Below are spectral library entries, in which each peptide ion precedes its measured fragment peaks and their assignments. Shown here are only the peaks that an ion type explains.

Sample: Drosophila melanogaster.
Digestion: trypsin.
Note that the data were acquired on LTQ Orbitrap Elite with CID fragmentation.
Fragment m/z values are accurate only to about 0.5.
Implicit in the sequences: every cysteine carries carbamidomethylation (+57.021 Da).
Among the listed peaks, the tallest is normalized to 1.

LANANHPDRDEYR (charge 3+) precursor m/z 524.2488
694.07   1.000 y11^2+
729.67   0.438 y12^2+
463.05   0.184 y11^3+
601.50   0.158 y9^2+
636.85   0.138 y10^2+
475.79   0.133 y7^2+
544.51   0.092 y8^2+
617.49   0.072 b11^2+
338.27   0.069 y2
738.45   0.029 y5
621.47   0.024 b6
185.13   0.023 b2
Conf.: confident, 99%

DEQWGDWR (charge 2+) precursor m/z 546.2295
719.51   1.000 y5
361.29   0.853 y2
415.32   0.253 y6-18^2+
373.30   0.188 b3
424.28   0.172 y6^2+
245.19   0.107 b2
847.52   0.100 y6
559.34   0.089 b4
476.33   0.086 y3
217.13   0.080 a2
720.49   0.077 y5 13C
731.48   0.060 b6
616.38   0.036 b5
917.59   0.027 b7
344.33   0.026 y2-17
227.19   0.025 b2-18
714.45   0.023 b6-17
Conf.: confident, 99%

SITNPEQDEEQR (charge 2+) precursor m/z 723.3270
1030.55   1.000 y8
515.86   0.833 y8^2+
1031.63   0.311 y8 13C
623.56   0.206 y10^2+
572.74   0.164 y9^2+
676.38   0.158 y5
804.60   0.107 y6
398.40   0.095 b4-18
303.32   0.093 y2
1144.64   0.093 y9
933.54   0.082 y7
561.30   0.078 y4
786.51   0.074 y6-18
677.47   0.049 y5 13C
1013.55   0.049 y8-17
934.55   0.045 y7 13C
805.54   0.044 y6 13C
416.40   0.044 b4
986.56   0.044 a9
659.39   0.040 y5-17
1145.52   0.039 y9 13C
770.54   0.038 b7
302.32   0.034 b3
Conf.: confident, 99%

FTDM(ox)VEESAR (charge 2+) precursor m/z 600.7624
690.53   1.000 y6
462.38   0.666 y4
952.64   0.661 y8
837.63   0.465 y7
691.54   0.333 y6 13C
333.42   0.322 y3
511.35   0.251 b4
1053.62   0.243 y9
953.70   0.208 y8 13C
364.37   0.182 b3
249.21   0.181 b2
1054.75   0.157 y9 13C
221.35   0.147 a2
672.52   0.117 y6-18
231.29   0.097 b2-18
Conf.: confident, 99%

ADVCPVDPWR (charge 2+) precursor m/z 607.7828
769.52   1.000 y6
458.26   0.228 y3
465.32   0.206 y7^2+
573.33   0.182 y4
929.62   0.103 y7
446.26   0.092 b4
757.44   0.080 b7
286.22   0.056 b3
418.33   0.053 a4
770.56   0.050 y6 13C
268.19   0.028 b3-18
Conf.: confident, 99%